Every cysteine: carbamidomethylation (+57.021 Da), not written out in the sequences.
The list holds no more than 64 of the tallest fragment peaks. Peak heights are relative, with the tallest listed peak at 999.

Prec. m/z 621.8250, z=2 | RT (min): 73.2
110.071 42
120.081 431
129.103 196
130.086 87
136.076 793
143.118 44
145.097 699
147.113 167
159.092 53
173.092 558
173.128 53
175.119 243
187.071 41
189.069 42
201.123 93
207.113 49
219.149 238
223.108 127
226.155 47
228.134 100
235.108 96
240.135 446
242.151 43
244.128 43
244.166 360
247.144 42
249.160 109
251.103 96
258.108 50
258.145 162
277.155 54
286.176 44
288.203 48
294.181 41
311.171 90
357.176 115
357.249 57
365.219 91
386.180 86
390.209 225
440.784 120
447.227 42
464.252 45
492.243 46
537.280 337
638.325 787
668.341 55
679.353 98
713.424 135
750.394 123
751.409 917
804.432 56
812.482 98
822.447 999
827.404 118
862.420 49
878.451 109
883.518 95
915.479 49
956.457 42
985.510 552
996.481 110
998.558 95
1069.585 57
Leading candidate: GSLYALTFGASR
Est. probability: 0.99
Precursor mass error: -4.0 ppm
Explained intensity: 57%
Bond coverage: 7 of 11
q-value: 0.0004
Protein match: DUF642 domain-containing protein (LOC101251618, A0A3Q7F2V6)
Position in protein: 140-151
Protein's organism: Solanum lycopersicum
Precursor neutral mass: 1241.635 Da
Peak identities: 120.08 = imm F, 136.08 = imm Y, 173.13 = internal-SL-CO, 175.12 = y1+, 201.12 = internal-SL, 207.11 = internal-YA-CO, 235.11 = internal-YA, 240.14 = b3-H2O+, 249.16 = internal-LY-CO, 258.15 = b3+, 277.16 = internal-LY, 286.18 = internal-ALT, 390.21 = y4+, 464.25 = a5+, 492.24 = b5+, 537.28 = y5+, 638.33 = y6+, 751.41 = y7+, 804.43 = y8-H2O+, 822.45 = y8+, 985.51 = y9+

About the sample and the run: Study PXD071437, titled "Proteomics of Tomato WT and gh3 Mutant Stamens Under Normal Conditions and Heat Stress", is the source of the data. The sample was sourced from Solanum lycopersicum. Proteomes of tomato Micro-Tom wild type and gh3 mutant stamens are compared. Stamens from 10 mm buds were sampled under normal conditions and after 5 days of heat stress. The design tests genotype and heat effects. The sample was digested using trypsin. The instrument was Q Exactive.